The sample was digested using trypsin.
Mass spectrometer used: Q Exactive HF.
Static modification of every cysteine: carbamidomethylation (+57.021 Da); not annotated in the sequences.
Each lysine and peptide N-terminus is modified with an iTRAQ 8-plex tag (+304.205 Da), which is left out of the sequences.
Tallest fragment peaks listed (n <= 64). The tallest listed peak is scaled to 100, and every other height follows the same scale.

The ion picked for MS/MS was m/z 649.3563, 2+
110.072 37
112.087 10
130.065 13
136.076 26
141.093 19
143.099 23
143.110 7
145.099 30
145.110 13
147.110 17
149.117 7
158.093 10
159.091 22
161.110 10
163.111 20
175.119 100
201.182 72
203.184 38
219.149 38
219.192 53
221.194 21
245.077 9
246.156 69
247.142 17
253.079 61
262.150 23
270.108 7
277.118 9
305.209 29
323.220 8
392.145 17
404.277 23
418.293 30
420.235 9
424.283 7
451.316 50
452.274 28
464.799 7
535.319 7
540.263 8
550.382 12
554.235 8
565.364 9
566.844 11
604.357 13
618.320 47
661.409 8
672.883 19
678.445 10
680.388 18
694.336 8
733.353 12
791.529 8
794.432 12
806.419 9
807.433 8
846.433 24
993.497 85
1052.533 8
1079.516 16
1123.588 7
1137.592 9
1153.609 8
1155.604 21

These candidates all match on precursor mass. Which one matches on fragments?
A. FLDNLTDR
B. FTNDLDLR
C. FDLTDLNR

Which one? A, FLDNLTDR. Matched b and y ions per candidate: 9 for A, 4 for B and 6 for C.

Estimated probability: 98%
Identified fragments:
  112.087 Imm-R-NH3
  158.093 y1-NH3
  175.119 y1
  305.209 tag ion
  424.283 a1
  452.274 b1
  565.364 b2
  618.320 y5
  680.388 b3
  733.353 y6
  794.432 b4
  846.433 y7
  1123.588 b7